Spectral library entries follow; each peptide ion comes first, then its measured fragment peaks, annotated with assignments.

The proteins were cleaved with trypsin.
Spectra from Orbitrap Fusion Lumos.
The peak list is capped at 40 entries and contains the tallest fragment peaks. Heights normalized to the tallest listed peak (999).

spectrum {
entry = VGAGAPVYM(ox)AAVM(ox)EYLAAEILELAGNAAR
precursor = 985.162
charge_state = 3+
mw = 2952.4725
mass/charge,Abund,annotation
175.119,560,y1
201.123,158,
217.084,146,
243.135,145,internal-EI
257.125,283,internal-NAA
277.087,319,internal-M(ox)E
328.197,228,a5
356.195,365,b5
376.151,141,internal-VM(ox)E
431.238,220,y4
488.259,999,y5
552.310,256,b7
559.296,756,y6
625.800,293,
672.379,516,y7
690.323,401,
757.863,200,
771.854,276,
794.383,200,
801.423,881,y8
831.403,160,
862.415,203,b9
864.405,140,
897.414,142,
914.506,957,y9
933.461,156,b10
976.469,158,
1004.488,395,b11
1024.457,342,
1027.589,505,y10
1099.503,147,
1103.554,493,b12
1156.625,427,y11
1227.667,499,y12
1250.592,150,b13
1298.707,494,y13
1379.631,436,b14
1411.786,186,y14
1542.681,211,b15
1544.672,162,
}
Assignment confidence: highly likely